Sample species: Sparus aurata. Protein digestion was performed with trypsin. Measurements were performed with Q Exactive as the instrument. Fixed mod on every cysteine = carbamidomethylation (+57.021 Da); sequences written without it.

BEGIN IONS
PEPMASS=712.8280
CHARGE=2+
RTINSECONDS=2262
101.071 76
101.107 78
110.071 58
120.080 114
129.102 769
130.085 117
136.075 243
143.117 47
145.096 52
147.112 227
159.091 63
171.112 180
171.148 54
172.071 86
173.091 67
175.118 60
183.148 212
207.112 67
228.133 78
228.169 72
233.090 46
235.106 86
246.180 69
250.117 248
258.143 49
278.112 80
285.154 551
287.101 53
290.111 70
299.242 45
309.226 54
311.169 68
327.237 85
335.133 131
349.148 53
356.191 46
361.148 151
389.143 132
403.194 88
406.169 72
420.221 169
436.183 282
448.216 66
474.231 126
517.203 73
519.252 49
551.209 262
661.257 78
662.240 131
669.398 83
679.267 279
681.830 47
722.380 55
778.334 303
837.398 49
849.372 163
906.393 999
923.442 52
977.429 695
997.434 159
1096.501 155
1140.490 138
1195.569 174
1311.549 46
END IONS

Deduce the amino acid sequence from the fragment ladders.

Precursor m/z 712.8280 at 2+ works out to 1423.641 Da neutral mass.

The y series is read from the C-terminus and starts from water plus a proton (19.018):
y1 147.112: +128.094 = K
y3 436.183: +289.071 = a mass that would fit C(+57.02) + E
y4 551.209: +115.026 = D
y5 679.267: +128.058 = Q
y6 778.334: +99.067 = V
y7 849.372: +71.038 = A
y8 906.393: +57.021 = G
y9 977.429: +71.036 = A
y10 1140.490: +163.061 = Y
y12 1311.549: +171.059 = a mass that would fit G + N
Last y ion to whole peptide (MH+): 113.10 = L/I

b ladder, starting at 1.007 for a proton, read from the N-terminus:
b2 171.112: +170.105 = a mass that would fit A + V, or G + L/I
b3 285.154: +114.042 = N
b4 448.216: +163.062 = Y
b5 519.252: +71.036 = A

Between the cleavages of b 171.112 and y 1311.549, by the precursor mass: 57.01 = G

Together the steps give LGNYAGAVQD<289.071>K, with each open stretch written as its mass. Leu and Ile weigh the same, so both are written L.

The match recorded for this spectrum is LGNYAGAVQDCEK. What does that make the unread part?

289.071: C[+57.0215]E, 289.073 by calculation
The whole peptide comes to 1423.640 Da, against 1423.641 measured.

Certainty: 99%
Assignments: 101.07 -> imm Q | 101.11 -> imm K | 129.10 -> y1-H2O | 130.09 -> y1-NH3 | 136.08 -> imm Y | 143.12 -> a2 | 147.11 -> y1 | 171.11 -> b2 | 172.07 -> int GN | 207.11 -> int YA-CO | 228.13 -> int VQ | 235.11 -> int YA | 250.12 -> int NY-CO | 258.14 -> y2-H2O | 278.11 -> int NY | 285.15 -> b3 | 335.13 -> int GNY | 349.15 -> int NYA | 356.19 -> int GAVQ | 406.17 -> int GNYA | 420.22 -> a4 | 436.18 -> y3 | 448.22 -> b4 | 519.25 -> b5 | 551.21 -> y4 | 661.26 -> y5-H2O | 662.24 -> y5-NH3 | 679.27 -> y5 | 778.33 -> y6 | 849.37 -> y7 | 906.39 -> y8 | 977.43 -> y9 | 1140.49 -> y10 | 1311.55 -> y12
Probably mixed in: KVVVCDNGTGFVK, 2+, precursor 711.87. Ions: 228.17 -> b2 | 246.18 -> y2 | 327.24 -> b3 | 722.38 -> y7 | 997.43 -> y9 | 1096.50 -> y10 | 1195.57 -> y11